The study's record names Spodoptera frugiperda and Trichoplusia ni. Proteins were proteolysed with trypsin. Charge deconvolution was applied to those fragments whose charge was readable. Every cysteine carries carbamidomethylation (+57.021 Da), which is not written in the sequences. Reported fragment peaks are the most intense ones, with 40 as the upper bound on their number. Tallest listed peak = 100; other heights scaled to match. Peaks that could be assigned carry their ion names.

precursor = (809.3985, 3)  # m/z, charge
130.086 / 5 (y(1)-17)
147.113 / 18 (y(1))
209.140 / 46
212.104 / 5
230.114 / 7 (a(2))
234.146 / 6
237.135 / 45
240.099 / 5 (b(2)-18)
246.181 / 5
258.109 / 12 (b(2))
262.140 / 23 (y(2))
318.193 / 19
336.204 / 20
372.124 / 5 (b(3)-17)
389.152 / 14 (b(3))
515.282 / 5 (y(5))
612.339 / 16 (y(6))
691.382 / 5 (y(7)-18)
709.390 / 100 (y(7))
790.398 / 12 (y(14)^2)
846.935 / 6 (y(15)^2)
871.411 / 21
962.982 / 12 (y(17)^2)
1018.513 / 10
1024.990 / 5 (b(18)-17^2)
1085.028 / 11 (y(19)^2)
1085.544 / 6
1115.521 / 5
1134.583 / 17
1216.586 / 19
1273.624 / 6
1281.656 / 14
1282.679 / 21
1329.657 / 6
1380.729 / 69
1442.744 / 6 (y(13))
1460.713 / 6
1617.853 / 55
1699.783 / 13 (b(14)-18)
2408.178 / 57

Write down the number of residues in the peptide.
A total of 21 residues.

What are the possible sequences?
1. QEMLTMLHYDALRDPPPGVDK (0.99)

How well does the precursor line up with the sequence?
Expected m/z 809.3996; deviation -1.4 ppm.

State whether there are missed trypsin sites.
No cut occurred after R13, so the count is 1.

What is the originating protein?
Cell division cycle 5-like protein (LOC113500681, A0A7E5WA39, Trichoplusia ni), residues 568 to 588.